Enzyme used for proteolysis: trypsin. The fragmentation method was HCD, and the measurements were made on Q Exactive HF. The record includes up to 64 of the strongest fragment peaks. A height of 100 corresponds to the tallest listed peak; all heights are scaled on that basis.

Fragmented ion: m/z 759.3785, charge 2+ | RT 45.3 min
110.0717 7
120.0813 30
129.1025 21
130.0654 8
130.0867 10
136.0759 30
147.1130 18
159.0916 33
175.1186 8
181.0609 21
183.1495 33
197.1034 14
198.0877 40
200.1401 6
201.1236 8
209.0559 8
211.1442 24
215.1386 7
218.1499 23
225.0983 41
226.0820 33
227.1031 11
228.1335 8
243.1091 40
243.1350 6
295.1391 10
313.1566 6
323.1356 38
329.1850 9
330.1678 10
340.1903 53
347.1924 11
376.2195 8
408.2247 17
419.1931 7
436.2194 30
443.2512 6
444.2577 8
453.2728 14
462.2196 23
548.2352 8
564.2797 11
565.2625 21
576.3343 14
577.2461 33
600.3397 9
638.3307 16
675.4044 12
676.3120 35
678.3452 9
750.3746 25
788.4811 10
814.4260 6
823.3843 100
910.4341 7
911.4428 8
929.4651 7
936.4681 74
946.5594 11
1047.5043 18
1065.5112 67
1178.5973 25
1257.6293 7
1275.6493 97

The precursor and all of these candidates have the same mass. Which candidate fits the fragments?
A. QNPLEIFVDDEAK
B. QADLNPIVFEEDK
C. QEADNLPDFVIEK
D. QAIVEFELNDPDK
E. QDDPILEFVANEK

A. b and y ions with a match: 13 for A, 1 for B, 1 for C, 1 for D and 1 for E.

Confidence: 99%
Fragment matches: 120.0813 = imm F | 129.1025 = y1-18 | 130.0867 = y1-17 | 147.1130 = y1 | 183.1495 = internal PL-28 | 200.1401 = y2-18 | 201.1236 = y2-17 | 211.1442 = internal PL | 215.1386 = internal LE-28 | 218.1499 = y2 | 225.0983 = b2-18 | 226.0820 = b2-17 | 243.1091 = b2 | 243.1350 = internal LE | 323.1356 = b3-17 | 329.1850 = y3-18 | 330.1678 = y3-17 | 347.1924 = y3 | 436.2194 = b4-17 | 453.2728 = internal PLEI | 462.2196 = y4 | 564.2797 = b5-18 | 565.2625 = b5-17 | 577.2461 = y5 | 600.3397 = internal PLEIF | 638.3307 = y11(2+) | 676.3120 = y6 | 678.3452 = b6-17 | 750.3746 = precursor-18(2+) | 823.3843 = y7 | 936.4681 = y8 | 1047.5043 = y9-18 | 1065.5112 = y9 | 1178.5973 = y10 | 1257.6293 = y11-18 | 1275.6493 = y11